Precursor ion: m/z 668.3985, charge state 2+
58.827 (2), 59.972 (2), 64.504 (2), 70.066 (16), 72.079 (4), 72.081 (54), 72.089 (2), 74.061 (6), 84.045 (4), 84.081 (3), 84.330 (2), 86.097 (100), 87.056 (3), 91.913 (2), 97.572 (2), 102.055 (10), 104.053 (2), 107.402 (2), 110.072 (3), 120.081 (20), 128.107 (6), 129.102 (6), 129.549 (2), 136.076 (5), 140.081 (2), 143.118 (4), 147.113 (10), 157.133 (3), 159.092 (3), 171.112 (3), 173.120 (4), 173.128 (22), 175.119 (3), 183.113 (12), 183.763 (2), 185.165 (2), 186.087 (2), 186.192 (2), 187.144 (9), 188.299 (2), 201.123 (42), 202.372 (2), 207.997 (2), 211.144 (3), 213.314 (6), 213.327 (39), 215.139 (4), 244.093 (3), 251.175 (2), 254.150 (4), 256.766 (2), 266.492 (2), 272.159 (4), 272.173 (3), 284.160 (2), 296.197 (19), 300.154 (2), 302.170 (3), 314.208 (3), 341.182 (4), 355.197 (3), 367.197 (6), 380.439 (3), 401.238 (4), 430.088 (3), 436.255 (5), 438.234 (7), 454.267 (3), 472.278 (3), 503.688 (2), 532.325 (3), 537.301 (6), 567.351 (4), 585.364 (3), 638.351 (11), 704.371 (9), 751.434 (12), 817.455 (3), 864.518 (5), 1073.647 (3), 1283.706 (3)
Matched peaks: 147.11 = y(1) +K, 367.20 = y(3) +GY, 438.23 = y(4) +A, 537.30 = y(5) +V, 638.35 = y(6) +T, 751.43 = y(7) +L, 864.52 = y(8) +L, 201.12 = b(2) +VT, 314.21 = b(3) +L, 401.24 = b(4) +S, 472.28 = b(5) +A, 585.36 = b(6) +L, 129.10 = y(1)-H2O, 183.11 = b(2)-H2O, 296.20 = b(3)-H2O, 454.27 = b(5)-H2O, 567.35 = b(6)-H2O, 173.13 = a(2), 143.12 = int VA-CO, 171.11 = int VA, 187.14 = int TL-CO, 215.14 = int TL, 254.15 = int LSA-H2O, 272.16 = int LSA, 284.16 = int TLS-H2O, 302.17 = int TLS, 72.08 = immonium V, 74.06 = immonium T, 84.08 = immonium K-NH3, 86.10 = immonium L/I, 136.08 = immonium Y
Possible identities:
* VTLSALLTVAGYK - very strong
Calculated mass: 1334.7810 Da
Cleavages seen: 10 of 12
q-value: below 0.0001
Source protein: Peptide hydrolase (CNAG_00290, J9VIM6)
Residues: 500-512
Neutral mass: 1334.782 Da
Residues the ladder does not order: V1-T2, G11-Y12

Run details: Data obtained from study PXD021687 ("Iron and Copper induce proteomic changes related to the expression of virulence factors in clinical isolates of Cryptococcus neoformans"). The sample was taken from Cryptococcus neoformans VNI. Conditions of this sample: strain: clinical isolate 2807 (VNI); material: cytoplasmic protein extract of yeast cells; medium: minimal medium. The digest was prepared with trypsin. Run on Q Exactive HF.